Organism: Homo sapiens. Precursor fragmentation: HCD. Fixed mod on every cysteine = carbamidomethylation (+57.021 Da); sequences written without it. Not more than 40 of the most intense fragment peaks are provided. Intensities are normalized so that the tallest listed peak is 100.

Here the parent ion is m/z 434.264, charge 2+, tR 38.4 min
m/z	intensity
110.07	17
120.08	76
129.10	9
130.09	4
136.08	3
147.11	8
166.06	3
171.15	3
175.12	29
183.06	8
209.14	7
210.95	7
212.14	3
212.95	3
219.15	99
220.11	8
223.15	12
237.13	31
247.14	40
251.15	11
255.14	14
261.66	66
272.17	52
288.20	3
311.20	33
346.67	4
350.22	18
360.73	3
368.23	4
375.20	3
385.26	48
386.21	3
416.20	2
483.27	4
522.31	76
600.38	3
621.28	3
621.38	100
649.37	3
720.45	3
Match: FVVHIPR - 99%
Monoisotopic mass: 866.5127 Da
Share of listed intensity explained: 90%
Bonds covered: 6 of 6
Protein: Tumor suppressor ARF (CDKN2A, Q8N726)
Location: 23-29
Organism: Homo sapiens
Ion assignments:
ion	m/z
y5	621.38
a2	219.15
y4	522.31
immonium F	120.08
y4++	261.66
y2	272.17
y3	385.26
b2	247.14
y5++	311.20
int(VH)	237.13
y1	175.12
int(VHI)	350.22
immonium H	110.07
y2-NH3	255.14
int(HI-CO)	223.15
int(HI)	251.15
int(VH-CO)	209.14
b4	483.27
y3-NH3	368.23
y6	720.45
y6++	360.73